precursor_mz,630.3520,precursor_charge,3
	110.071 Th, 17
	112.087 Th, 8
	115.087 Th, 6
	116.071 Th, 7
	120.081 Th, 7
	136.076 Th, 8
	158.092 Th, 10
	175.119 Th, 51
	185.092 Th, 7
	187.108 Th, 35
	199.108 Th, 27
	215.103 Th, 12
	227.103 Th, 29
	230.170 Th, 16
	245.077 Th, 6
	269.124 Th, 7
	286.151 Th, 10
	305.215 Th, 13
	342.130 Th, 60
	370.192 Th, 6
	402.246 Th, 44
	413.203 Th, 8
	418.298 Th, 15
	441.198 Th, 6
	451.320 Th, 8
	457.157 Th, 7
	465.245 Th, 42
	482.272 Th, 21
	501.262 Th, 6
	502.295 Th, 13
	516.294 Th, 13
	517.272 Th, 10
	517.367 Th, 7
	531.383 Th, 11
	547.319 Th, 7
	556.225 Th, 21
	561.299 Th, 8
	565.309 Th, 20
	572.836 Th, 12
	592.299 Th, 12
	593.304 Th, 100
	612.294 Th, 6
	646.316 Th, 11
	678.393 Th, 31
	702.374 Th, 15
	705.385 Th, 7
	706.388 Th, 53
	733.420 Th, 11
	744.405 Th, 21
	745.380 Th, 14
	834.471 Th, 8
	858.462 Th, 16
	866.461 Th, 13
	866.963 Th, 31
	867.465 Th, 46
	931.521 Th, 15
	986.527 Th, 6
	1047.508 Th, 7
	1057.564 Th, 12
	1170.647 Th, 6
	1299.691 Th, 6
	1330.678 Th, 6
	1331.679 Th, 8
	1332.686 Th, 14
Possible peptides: {"[+304.2071]-EREIAQLVEDVQR": "99%"}
Modified residues: a TMTpro tag on the N-terminus
Share of listed intensity explained: 25%
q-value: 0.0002
Protein: Homeobox protein cut-like 1 (CUX1, P39880)
Residues: 296-308
Taxon: Homo sapiens
Observed mass: 1888.034 Da
Identified fragments: imm R-NH3 at 112.087 | y_1-NH3 at 158.092 | y_1 at 175.119 | y_2-NH3 at 286.151 | intact tag at 305.215 | y_3 at 402.246 | b_6 2+ at 516.294 | y_4 at 517.272 | b_7 2+ at 572.836 | y_5 at 646.316 | b_3-NH3 at 702.374 | b_10 2+ at 744.405 | y_6 at 745.380 | y_7 at 858.462 | y_8 at 986.527 | y_9 at 1057.564 | y_10 at 1170.647 | y_11 at 1299.691

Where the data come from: Sample species: Homo sapiens. Digestion: trypsin. The instrument was Orbitrap Exploris 480, and the fragmentation method was HCD.